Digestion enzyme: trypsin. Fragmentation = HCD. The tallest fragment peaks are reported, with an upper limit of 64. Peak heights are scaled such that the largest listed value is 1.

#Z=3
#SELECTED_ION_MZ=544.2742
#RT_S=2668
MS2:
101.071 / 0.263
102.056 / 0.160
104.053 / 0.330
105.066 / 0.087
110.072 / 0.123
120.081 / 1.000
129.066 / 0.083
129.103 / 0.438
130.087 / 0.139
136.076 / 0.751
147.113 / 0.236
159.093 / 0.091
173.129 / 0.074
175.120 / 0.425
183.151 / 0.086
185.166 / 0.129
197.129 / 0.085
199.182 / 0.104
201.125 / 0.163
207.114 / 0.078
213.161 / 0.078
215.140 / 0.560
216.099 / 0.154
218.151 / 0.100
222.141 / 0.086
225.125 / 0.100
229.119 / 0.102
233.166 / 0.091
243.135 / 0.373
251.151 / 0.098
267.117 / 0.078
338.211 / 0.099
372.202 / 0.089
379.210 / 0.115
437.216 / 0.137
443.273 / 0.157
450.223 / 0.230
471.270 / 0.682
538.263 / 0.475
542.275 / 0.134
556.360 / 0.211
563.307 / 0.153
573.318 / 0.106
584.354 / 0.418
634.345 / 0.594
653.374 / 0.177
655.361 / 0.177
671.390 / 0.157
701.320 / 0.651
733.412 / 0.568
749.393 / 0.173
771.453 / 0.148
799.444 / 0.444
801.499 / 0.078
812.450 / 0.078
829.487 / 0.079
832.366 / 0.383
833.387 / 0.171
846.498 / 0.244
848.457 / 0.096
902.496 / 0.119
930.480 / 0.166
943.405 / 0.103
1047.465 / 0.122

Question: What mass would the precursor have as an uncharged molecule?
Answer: Applying (m/z − 1.00728) × 3 yields 1629.801 Da.

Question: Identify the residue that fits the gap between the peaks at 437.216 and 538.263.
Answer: The gap equals 101.047 and corresponds to threonine (T), which has a residue mass of 101.048.

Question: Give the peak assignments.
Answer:
m/z 175.120: y1 +R
m/z 437.216: y3 +FD
m/z 538.263: y4 +T
m/z 701.320: y5 +Y
m/z 832.366: y6 +M
m/z 1047.465: y8 +SQ
m/z 372.202: b3 +RQS
m/z 471.270: b4 +V
m/z 584.354: b5 +I
m/z 671.390: b6 +S
m/z 799.444: b7 +Q
m/z 930.480: b8 +M
m/z 943.405: y7-NH3
m/z 653.374: b6-H2O
m/z 443.273: a4
m/z 556.360: a5
m/z 771.453: a7
m/z 902.496: a8
m/z 173.129: int IS-CO
m/z 185.166: int VI-CO
m/z 201.125: int IS
m/z 213.161: int VI
m/z 216.099: int QS
m/z 101.071: Q immonium
m/z 104.053: M immonium
m/z 120.081: F immonium
m/z 136.076: Y immonium

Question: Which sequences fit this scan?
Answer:
- RQSVISQMYTFDR | 0.99
Likely also present: ELIVAITSDK/2 at m/z 544.82, with y1 147.113, b2 243.135, y4 450.223, y5 563.307, y6 634.345, y7 733.412, y8 846.498